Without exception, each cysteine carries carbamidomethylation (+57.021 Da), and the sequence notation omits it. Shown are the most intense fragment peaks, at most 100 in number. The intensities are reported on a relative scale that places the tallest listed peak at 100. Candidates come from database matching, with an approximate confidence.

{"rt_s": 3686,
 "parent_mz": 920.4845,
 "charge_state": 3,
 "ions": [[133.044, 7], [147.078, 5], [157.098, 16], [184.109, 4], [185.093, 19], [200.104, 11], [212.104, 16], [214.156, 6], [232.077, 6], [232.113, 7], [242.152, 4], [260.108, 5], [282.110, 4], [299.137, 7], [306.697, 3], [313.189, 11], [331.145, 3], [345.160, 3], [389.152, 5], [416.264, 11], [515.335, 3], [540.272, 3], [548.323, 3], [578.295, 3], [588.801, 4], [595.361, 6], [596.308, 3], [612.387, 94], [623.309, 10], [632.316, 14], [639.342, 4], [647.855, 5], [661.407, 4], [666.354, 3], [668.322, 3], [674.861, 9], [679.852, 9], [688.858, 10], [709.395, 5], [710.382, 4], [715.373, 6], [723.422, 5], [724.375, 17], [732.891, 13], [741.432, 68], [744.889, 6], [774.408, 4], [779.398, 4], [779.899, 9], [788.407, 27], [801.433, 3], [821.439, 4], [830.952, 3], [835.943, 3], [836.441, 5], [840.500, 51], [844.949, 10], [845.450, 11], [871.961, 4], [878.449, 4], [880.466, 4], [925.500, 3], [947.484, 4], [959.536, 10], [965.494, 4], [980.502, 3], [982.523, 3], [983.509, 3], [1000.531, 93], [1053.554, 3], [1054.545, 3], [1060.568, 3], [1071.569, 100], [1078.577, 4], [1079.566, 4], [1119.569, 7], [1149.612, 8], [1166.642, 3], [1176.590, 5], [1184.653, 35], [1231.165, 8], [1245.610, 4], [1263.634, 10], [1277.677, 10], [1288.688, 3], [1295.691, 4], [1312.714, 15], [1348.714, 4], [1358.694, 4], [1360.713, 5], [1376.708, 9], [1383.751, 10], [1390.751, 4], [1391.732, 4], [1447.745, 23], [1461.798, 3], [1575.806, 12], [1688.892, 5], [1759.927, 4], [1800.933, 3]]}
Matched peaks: y1 (147.08), y3 (416.26), y4 (515.34), y5 (612.39), y5++ (306.70), y6 (741.43), y7 (840.50), y8 (1000.53), y9 (1071.57), y10 (1184.65), y11 (1312.71), y12 (1383.75), y16 (1800.93), y22++ (1231.17), b2 (185.09), b3 (299.14), b6 (596.31), b7 (709.40), b9 (959.54), b10 (1119.57), b11 (1176.59), b11++ (588.80), b12 (1263.63), b12++ (632.32), b13 (1376.71), b13++ (688.86), b14 (1447.75), b14++ (724.38), b15 (1575.81), b15++ (788.41), b16 (1688.89), b16++ (844.95), b17 (1759.93), b17++ (880.47), y2-H2O (242.15), y5-NH3 (595.36), y6-H2O (723.42), y8-H2O (982.52), y8-NH3 (983.51), y9-H2O (1053.55), y9-NH3 (1054.55), y10-H2O (1166.64), y11-NH3 (1295.69), y11-H2O++ (647.86), b3-NH3 (282.11), b6-H2O (578.30), b12-H2O (1245.61), b12-H2O++ (623.31), b13-H2O (1358.69), b13-H2O++ (679.85), b14-H2O++ (715.37), b15-H2O++ (779.40), b15-NH3++ (779.90), b16-H2O++ (835.94), b16-NH3++ (836.44), b17-NH3++ (871.96), a2 (157.10), a13 (1348.71), internal PN-CO (184.11), internal AQ (200.10), internal PN (212.10), internal AC (232.08), internal CV-CO (232.11), internal CV (260.11), internal LAQ (313.19), internal LCG (331.15), internal LAC (345.16), internal CVE (389.15), internal PSLLH (548.32), internal PSLLHL (661.41), Imm-C(cam) (133.04), b16++ isotope (845.45)
Call: SPNPSLLHLCGSLAQLACVEPVRLQ (confidence 0.99)
PTMs: only the fixed ones | Intensity explained: 88% | Backbone bonds with an ion: 19 of 24 | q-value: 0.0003 | Precursor neutral mass: 2758.432 Da | Order taken from the database: S1-P2, P4-L6, H8-L9, R23-L24

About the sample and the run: The proteins were cleaved with trypsin. Which instrument and fragmentation? Orbitrap Exploris 480 and HCD.